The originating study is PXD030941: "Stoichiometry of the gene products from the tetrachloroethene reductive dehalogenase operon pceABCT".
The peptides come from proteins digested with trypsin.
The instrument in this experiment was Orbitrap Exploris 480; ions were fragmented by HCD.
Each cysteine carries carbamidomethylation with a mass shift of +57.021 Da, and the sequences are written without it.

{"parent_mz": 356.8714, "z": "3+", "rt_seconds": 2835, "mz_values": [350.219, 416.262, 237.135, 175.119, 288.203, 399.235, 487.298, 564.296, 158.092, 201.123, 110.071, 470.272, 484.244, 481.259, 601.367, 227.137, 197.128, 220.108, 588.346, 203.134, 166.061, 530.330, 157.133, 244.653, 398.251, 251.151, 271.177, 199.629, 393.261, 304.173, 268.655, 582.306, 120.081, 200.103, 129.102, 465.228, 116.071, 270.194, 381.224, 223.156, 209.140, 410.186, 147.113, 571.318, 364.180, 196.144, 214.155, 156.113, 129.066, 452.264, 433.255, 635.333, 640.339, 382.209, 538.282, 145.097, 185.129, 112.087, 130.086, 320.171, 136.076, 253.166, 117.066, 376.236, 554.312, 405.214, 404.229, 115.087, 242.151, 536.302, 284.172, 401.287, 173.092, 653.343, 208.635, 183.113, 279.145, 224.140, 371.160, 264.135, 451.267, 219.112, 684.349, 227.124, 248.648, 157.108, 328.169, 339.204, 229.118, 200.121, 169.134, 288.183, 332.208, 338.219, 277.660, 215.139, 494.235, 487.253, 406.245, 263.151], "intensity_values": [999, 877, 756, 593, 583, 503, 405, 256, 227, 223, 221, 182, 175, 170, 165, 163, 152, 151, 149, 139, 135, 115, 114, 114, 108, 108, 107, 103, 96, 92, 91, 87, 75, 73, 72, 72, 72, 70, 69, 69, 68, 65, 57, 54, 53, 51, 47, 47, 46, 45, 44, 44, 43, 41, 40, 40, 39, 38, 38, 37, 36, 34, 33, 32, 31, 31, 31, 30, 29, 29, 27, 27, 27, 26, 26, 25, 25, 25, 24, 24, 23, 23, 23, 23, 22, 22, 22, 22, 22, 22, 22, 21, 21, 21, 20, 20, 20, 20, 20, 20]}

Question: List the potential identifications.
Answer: VHLMTAQIR
Reliability: 99%

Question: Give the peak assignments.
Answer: 175.12 is y1 | 288.20 is y2 | 416.26 is y3 | 208.64 is y3++ | 487.30 is y4 | 588.35 is y5 | 237.14 is b2 | 350.22 is b3 | 481.26 is b4 | 582.31 is b5 | 653.34 is b6 | 157.11 is y1-H2O | 158.09 is y1-NH3 | 270.19 is y2-H2O | 271.18 is y2-NH3 | 398.25 is y3-H2O | 399.24 is y3-NH3 | 200.12 is y3-NH3++ | 470.27 is y4-NH3 | 571.32 is y5-NH3 | 332.21 is b3-H2O | 564.30 is b5-H2O | 635.33 is b6-H2O | 209.14 is a2 | 554.31 is a5 | 145.10 is internal-TA-CO | 173.09 is internal-TA | 200.10 is internal-AQ | 214.16 is internal-QI-CO | 223.16 is internal-HL-CO | 242.15 is internal-QI | 251.15 is internal-HL | 110.07 is H immonium | 112.09 is R-NH3 immonium

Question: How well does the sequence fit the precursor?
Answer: Using the theoretical m/z of 356.8709, one obtains an error of +1.3 ppm.

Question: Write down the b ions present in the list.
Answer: b2, b3, b4, b5 and b6.